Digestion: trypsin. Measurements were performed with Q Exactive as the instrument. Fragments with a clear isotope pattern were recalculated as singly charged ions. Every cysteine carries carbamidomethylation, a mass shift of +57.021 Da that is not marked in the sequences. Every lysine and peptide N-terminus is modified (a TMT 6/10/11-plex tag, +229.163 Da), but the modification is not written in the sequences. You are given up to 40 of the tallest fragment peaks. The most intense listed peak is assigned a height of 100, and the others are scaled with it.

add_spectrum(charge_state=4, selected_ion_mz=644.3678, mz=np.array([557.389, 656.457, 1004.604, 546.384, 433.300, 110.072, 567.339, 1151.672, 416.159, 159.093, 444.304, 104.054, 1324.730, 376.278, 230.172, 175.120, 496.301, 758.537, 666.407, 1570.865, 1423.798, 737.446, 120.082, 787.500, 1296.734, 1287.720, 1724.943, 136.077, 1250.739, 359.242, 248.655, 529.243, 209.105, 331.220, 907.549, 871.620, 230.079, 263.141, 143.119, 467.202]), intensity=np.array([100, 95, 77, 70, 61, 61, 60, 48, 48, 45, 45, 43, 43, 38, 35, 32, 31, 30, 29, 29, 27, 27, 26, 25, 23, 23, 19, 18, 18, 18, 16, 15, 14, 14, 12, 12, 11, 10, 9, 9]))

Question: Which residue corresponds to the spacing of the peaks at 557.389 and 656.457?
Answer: The peaks are 99.068 apart, matching valine (V) with residue mass 99.068.

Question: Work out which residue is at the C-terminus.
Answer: Arginine, R.

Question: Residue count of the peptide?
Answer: 24 residues long.

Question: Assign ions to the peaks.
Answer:
ion	m/z
y1 +R	175.120
y3 +AL	359.242
y4 +H	496.301
y4^2+	248.655
y5 +A	567.339
y6 +V	666.407
y7 +A	737.446
y9 +GL	907.549
y10 +P	1004.604
y11 +F	1151.672
y12 +V	1250.739
b1 +T	331.220
b2 +L	444.304
b3 +L	557.389
b4 +V	656.457
b5 +M	787.500
b12	1324.730
b13 +V	1423.798
b14 +F	1570.865
b16 +PG	1724.943
a12	1296.734
int. AH	209.105
M immonium	104.054
H immonium	110.072
F immonium	120.082
cleaved tag	230.172

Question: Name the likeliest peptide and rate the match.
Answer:
- TLLVMAGGTGGHVFPGLAVAHALR: confident, 99%

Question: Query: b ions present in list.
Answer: b1, b2, b3, b4, b5, b12, b13, b14 and b16.

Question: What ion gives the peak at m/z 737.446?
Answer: Peak m/z 737.446 -> y7: the last 7 residues (AVAHALR), charge 1+.

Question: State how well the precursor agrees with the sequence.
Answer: Error in ppm: -1.8 (calculated m/z 644.3690).